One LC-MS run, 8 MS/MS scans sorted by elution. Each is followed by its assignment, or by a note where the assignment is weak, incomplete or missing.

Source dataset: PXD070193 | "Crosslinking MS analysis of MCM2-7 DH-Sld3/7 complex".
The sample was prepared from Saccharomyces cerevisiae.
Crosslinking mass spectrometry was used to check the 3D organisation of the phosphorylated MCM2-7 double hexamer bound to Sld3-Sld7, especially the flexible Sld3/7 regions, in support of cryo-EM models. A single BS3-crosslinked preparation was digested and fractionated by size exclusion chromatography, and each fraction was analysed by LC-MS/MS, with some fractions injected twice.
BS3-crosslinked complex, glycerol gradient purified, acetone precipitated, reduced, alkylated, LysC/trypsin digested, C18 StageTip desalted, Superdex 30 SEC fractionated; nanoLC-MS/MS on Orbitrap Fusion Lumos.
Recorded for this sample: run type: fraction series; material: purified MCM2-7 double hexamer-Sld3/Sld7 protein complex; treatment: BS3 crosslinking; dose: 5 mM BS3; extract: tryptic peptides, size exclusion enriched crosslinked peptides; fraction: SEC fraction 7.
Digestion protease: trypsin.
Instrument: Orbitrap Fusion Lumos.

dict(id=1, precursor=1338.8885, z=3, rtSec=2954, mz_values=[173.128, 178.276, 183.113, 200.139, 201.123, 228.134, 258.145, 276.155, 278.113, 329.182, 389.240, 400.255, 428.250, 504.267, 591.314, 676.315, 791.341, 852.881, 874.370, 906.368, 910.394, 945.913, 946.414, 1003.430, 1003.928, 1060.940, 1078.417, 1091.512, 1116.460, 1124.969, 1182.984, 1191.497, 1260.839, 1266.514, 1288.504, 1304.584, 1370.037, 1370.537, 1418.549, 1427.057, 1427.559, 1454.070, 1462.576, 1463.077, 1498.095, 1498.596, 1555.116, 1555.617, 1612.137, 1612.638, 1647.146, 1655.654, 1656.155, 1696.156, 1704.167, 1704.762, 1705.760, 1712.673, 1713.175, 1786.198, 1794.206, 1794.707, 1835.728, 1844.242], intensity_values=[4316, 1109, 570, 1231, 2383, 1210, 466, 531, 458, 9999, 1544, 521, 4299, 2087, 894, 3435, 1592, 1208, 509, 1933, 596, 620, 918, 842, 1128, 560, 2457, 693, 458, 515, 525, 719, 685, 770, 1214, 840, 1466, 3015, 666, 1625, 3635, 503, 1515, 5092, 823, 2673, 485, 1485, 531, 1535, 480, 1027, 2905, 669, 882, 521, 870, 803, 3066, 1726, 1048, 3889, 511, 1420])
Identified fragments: 276.155: y2, 389.240: y3, 504.267: y4, 676.315: y6, 791.341: y7, 906.368: y8, 1078.417: y10, 1191.497: y11, 1304.584: y12, 1704.762: y15, 852.881: y15 2+, 910.394: y16 2+, 945.913: y17 2+, 1003.430: y18 2+, 1060.940: y19 2+, 1124.969: y20 2+, 1288.504: y23 2+, 1370.037: y24 2+, 1427.057: y25 2+, 1462.576: y26 2+, 1498.095: y27 2+, 1555.116: y28 2+, 1612.137: y29 2+, 1655.654: y30 2+, 1712.673: y31 2+, 1794.206: y32 2+, 201.123: b2, 329.182: b3, 428.250: b4, 591.314: b5, 1091.512: b10, 258.145: y2-H2O, 1116.460: y20-NH3 2+, 1418.549: y25-NH3 2+, 1454.070: y26-NH3 2+, 1647.146: y30-NH3 2+, 1704.167: y31-NH3 2+, 183.113: b2-H2O, 173.128: a2, 400.255: a4, 200.139: internal-QV-CO, 228.134: internal-QV, 278.113: internal-YN, 946.414: y17 2+ isotope, 1003.928: y18 2+ isotope, 1370.537: y24 2+ isotope, 1427.559: y25 2+ isotope, 1463.077: y26 2+ isotope, 1498.596: y27 2+ isotope, 1555.617: y28 2+ isotope, 1612.638: y29 2+ isotope, 1656.155: y30 2+ isotope, 1705.760: y15 isotope, 1713.175: y31 2+ isotope, 1794.707: y32 2+ isotope
Candidate peptides:
1. SIQVYNSNNAANYN(-17.03)DDQDDADERDLLGDDDGDDLEK: 65%
2. SIQVYNSNNAANYNDDQ(-17.03)DDADERDLLGDDDGDDLEK: 5%
Too few site-determining ions to place the modification firmly.
Measured neutral mass: 4013.644 Da

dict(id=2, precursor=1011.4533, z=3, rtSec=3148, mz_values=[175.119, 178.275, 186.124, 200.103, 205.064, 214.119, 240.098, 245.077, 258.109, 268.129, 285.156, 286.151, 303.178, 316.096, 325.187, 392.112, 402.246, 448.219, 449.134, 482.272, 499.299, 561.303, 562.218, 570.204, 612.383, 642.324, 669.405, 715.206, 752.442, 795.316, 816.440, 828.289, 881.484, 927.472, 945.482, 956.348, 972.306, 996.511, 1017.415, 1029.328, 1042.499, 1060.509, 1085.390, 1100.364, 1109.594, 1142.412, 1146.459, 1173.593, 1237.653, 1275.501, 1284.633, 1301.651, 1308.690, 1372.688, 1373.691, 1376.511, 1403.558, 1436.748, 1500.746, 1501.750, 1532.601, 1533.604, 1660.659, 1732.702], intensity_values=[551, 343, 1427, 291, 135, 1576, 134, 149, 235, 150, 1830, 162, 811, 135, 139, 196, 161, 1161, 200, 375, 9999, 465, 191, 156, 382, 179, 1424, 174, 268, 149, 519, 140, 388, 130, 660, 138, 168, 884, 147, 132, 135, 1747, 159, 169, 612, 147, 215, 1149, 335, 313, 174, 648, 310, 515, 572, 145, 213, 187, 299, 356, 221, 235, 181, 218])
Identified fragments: 175.119: y1, 303.178: y2, 402.246: y3, 499.299: y4, 612.383: y5, 669.405: y6, 816.440: y7, 945.482: y8, 1060.509: y9, 1173.593: y10, 1301.651: y11, 1372.688: y12, 1500.746: y14, 214.119: b2, 285.156: b3, 448.219: b4, 561.303: b5, 1017.415: b9, 1146.459: b10, 1275.501: b11, 1403.558: b12, 1532.601: b13, 1660.659: b15, 286.151: y2-NH3, 482.272: y4-NH3, 752.442: y7-CH4SO, 881.484: y8-CH4SO, 927.472: y8-H2O, 996.511: y9-CH4SO, 1042.499: y9-H2O, 1109.594: y10-CH4SO, 1237.653: y11-CH4SO, 1284.633: y11-NH3, 642.324: y11-H2O 2+, 1308.690: y12-CH4SO, 1436.748: y14-CH4SO, 268.129: b3-NH3, 186.124: a2, 200.103: internal-AQ, 205.064: internal-M(+15.99)G, 240.098: internal-EQ-H2O, 245.077: internal-ED, 258.109: internal-EQ, 325.187: internal-PVQ, 392.112: internal-DEM(+15.99), 449.134: internal-DEM(+15.99)G, 1373.691: y12 isotope, 1501.750: y14 isotope, 1533.604: b13 isotope
Candidate peptides:
1. NVAYIDD(-18.01)EDEEQEGAAQLDEM(+15.99)GLPVQR: 20%
2. NVAYID(-18.01)DEDEEQEGAAQLDEM(+15.99)GLPVQR: 20%
3. NVAYIDDED(-18.01)EEQEGAAQLDEM(+15.99)GLPVQR: 20%
4. NVAYIDDE(-18.01)DEEQEGAAQLDEM(+15.99)GLPVQR: 15%
Too few site-determining ions to place the modification firmly.
Measured neutral mass: 3031.338 Da

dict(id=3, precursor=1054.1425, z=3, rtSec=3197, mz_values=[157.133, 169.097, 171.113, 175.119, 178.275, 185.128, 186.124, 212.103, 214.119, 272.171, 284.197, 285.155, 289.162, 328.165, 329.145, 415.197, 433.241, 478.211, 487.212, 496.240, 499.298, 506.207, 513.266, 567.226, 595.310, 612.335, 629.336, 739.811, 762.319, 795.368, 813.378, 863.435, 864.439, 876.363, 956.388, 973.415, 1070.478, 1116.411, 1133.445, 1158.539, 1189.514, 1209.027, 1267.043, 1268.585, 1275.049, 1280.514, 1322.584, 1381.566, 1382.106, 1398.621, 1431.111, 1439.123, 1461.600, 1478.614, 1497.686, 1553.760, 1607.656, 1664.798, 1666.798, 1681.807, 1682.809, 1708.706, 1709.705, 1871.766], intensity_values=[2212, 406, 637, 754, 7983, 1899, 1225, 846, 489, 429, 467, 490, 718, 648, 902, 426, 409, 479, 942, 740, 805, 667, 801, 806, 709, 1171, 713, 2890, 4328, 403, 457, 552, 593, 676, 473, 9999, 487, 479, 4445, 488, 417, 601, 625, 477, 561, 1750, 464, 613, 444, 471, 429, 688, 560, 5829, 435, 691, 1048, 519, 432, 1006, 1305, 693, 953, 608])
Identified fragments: 175.119: y1, 289.162: y2, 762.319: y6, 876.363: y7, 973.415: y8, 487.212: y8 2+, 1133.445: y9, 567.226: y9 2+, 1280.514: y10, 1381.566: y11, 1478.614: y12, 739.811: y12 2+, 1607.656: y13, 1708.706: y14, 1871.766: y15, 1275.049: y20 2+, 185.128: b2, 284.197: b3, 513.266: b5, 612.335: b6, 1553.760: b13, 956.388: y8-NH3, 1116.411: y9-NH3, 1461.600: y12-NH3, 496.240: b5-NH3, 595.310: b6-NH3, 157.133: a2, 186.124: internal-NV-CO, 212.103: internal-PN, 214.119: internal-NV, 329.145: internal-VDN, 506.207: internal-PTFC(+57.02), 1709.705: y14 isotope
Candidate peptides:
1. AIVDNVEQSFK(+58.01)YTEPTFC(+57.02)PNPSC(+57.02)ENR: 70%
Measured neutral mass: 3159.406 Da

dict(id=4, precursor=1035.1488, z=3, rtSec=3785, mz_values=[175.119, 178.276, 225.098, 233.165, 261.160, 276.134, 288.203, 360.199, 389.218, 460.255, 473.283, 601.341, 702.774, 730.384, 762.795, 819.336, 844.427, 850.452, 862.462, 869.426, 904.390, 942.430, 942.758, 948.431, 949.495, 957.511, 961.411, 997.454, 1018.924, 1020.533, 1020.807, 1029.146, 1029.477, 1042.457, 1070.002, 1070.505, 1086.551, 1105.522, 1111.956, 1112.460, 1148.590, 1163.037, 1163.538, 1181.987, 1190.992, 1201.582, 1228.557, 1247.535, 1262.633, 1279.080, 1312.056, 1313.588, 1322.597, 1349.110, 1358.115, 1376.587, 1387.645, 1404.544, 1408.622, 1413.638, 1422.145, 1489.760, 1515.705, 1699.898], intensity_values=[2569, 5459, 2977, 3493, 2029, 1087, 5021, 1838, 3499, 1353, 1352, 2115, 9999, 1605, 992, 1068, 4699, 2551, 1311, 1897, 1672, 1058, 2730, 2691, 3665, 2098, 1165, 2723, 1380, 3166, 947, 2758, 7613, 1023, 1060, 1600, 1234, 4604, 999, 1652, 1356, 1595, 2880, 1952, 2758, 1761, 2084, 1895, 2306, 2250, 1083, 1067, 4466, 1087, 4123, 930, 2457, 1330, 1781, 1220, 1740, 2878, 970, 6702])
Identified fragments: 175.119: y1, 288.203: y2, 862.462: y8, 949.495: y9, 1020.533: y10, 1148.590: y11, 1262.633: y12, 1489.760: y15, 1699.898: y17, 850.452: y17 2+, 1070.002: y21 2+, 1105.522: y22 2+, 1163.037: y23 2+, 1228.557: y24 2+, 1279.080: y25 2+, 1322.597: y26 2+, 1358.115: y27 2+, 1422.145: y28 2+, 948.431: y28 3+, 997.454: y29 3+, 261.160: b2, 389.218: b3, 460.255: b4, 1404.544: b13, 1313.588: y26-H2O 2+, 1349.110: y27-H2O 2+, 1413.638: y28-NH3 2+, 233.165: a2, 1029.146: p-H2O 3+, 1029.477: p-NH3 3+, 276.134: internal-FQ, 1070.505: y21 2+ isotope, 1163.538: y23 2+ isotope
Candidate peptides:
1. LFQASTMDAASQDPIGGLNQASGTSLSEIR + a calcium ion in place of two protons (+37.947 Da) (site open): 90%
Measured neutral mass: 3102.425 Da

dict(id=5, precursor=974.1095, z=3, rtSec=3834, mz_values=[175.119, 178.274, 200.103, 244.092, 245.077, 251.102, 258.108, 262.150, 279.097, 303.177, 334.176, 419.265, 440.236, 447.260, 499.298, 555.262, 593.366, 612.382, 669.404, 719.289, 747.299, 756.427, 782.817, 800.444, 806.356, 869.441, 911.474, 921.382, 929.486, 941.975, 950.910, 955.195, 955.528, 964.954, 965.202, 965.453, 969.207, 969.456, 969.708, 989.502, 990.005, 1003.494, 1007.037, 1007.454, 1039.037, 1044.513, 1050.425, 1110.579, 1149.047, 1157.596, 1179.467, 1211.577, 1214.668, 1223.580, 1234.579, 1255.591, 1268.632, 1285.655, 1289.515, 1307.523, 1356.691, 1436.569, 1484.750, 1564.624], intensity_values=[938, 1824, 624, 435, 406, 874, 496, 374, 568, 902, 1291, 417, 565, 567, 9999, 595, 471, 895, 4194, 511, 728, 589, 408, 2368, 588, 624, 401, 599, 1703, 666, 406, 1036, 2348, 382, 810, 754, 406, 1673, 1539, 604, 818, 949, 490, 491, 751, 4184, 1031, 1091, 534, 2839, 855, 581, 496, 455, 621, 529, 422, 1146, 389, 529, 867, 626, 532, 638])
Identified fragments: 175.119: y1, 303.177: y2, 499.298: y4, 612.382: y5, 669.404: y6, 800.444: y7, 929.486: y8, 1044.513: y9, 1157.596: y10, 1285.655: y11, 1356.691: y12, 1484.750: y14, 334.176: b3, 447.260: b4, 806.356: b7, 921.382: b8, 1050.425: b9, 1179.467: b10, 1307.523: b11, 1436.569: b12, 1564.624: b14, 911.474: y8-H2O, 1268.632: y11-NH3, 1289.515: b11-H2O, 419.265: a4, 200.103: internal-AQ, 245.077: internal-DE, 258.108: internal-EQ
Candidate peptides:
1. VAYIDDEDEEQEGAAQLDEMGLPVQR: 99%
Error: -0.5 ppm
Share of listed intensity explained: 60%
Backbone bonds with an ion: 19 of 25
Measured neutral mass: 2919.307 Da

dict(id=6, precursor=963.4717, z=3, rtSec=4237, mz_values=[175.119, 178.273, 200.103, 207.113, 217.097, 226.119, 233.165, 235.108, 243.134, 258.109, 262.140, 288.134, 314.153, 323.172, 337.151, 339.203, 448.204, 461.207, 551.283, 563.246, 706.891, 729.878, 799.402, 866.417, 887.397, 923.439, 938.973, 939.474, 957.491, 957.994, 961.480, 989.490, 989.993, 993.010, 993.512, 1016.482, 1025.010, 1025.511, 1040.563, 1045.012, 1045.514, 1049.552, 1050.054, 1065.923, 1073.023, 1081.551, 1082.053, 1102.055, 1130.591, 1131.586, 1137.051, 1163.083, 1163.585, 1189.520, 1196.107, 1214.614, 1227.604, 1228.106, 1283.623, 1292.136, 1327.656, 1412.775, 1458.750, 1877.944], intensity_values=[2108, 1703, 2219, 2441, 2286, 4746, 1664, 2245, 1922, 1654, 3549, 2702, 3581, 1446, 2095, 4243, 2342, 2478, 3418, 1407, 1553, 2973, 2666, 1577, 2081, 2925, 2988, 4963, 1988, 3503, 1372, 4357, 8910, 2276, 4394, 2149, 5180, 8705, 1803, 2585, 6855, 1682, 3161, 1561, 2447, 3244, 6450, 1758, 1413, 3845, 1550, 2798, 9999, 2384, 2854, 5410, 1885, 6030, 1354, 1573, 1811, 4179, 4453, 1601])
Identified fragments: 262.140: y2, 448.204: y4, 989.490: y17 2+, 1025.010: y18 2+, 1081.551: y19 2+, 1163.083: y20 2+, 1227.604: y21 2+, 235.108: b2, 563.246: b5, 799.402: b14 2+, 957.491: y17-CH4SO 2+, 993.010: y18-CH4SO 2+, 1049.552: y19-CH4SO 2+, 217.097: b2-H2O, 288.134: b3-H2O, 207.113: a2, 957.994: y17-CH4SO 2+ isotope, 989.993: y17 2+ isotope, 993.512: y18-CH4SO 2+ isotope, 1025.511: y18 2+ isotope, 1050.054: y19-CH4SO 2+ isotope, 1082.053: y19 2+ isotope, 1163.585: y20 2+ isotope, 1228.106: y21 2+ isotope
Candidate peptides:
1. FSAQEYLAGLK(+42.01)IM(+15.99)SDRNNLMVADDK as its M+1 isotope: 65%
2. FSAQEYLAGLK(+42.01)IMSDRNNLM(+15.99)VADDK as its M+1 isotope: 25%
Too few site-determining ions to place the modification firmly.
Measured neutral mass: 2887.393 Da (M+1 peak)

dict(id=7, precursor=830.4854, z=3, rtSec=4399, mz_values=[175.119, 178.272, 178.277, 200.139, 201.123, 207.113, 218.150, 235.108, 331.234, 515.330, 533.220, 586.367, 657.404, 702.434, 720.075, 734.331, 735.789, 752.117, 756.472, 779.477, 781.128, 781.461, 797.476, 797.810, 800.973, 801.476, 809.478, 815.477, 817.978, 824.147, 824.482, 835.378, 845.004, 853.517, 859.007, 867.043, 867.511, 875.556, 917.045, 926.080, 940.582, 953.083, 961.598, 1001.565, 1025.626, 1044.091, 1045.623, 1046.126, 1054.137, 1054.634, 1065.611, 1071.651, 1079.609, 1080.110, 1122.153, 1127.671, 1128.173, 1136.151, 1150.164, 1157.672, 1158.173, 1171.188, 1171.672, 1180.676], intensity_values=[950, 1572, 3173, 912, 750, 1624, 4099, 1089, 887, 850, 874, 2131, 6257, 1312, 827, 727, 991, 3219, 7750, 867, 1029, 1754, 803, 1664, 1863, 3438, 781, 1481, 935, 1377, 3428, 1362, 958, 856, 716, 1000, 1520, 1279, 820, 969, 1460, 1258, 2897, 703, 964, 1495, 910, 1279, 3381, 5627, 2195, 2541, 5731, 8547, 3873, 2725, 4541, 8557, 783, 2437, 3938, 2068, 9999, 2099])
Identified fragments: 218.150: y2, 331.234: y3, 875.556: y16 2+, 926.080: y17 2+, 961.598: y18 2+, 1025.626: y19 2+, 1054.137: y20 2+, 1127.671: y21 2+, 752.117: y21 3+, 1171.188: y22 2+, 781.128: y22 3+, 235.108: b2, 1044.091: b19 2+, 1079.609: b20 2+, 1136.151: b21 2+, 1171.672: b22 2+, 200.139: y2-H2O, 201.123: y2-NH3, 867.043: y16-NH3 2+, 953.083: y18-NH3 2+, 1045.623: y20-NH3 2+, 207.113: a2, 824.147: p-H2O 3+, 824.482: p-NH3 3+, 781.461: y22 3+ isotope, 1046.126: y20-NH3 2+ isotope, 1054.634: y20 2+ isotope, 1080.110: b20 2+ isotope, 1128.173: y21 2+ isotope
Candidate peptides:
1. FSFGQATPRTLLGIIRLSQALAK as its M+1 isotope: 99%
Share of listed intensity explained: 56%
Backbone bonds with an ion: 11 of 22
Measured neutral mass: 2488.434 Da (M+1 peak)

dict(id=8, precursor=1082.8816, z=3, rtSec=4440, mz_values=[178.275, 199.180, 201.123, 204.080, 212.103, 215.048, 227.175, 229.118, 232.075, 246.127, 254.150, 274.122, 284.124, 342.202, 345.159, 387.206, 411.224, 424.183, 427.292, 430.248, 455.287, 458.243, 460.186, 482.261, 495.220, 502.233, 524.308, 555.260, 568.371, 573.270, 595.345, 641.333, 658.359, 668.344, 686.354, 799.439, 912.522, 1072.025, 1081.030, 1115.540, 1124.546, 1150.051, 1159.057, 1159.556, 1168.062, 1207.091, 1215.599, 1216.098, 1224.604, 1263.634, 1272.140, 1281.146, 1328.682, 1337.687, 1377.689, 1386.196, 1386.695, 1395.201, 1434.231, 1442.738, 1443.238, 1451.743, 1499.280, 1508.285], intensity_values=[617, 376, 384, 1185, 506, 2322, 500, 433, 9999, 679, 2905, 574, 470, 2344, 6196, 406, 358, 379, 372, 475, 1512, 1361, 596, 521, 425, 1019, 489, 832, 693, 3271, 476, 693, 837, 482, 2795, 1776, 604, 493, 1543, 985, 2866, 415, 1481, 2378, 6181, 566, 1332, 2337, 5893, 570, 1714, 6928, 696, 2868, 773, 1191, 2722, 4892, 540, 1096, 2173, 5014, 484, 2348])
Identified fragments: none made
Candidate peptides: no confident match
Measured neutral mass: 3245.623 Da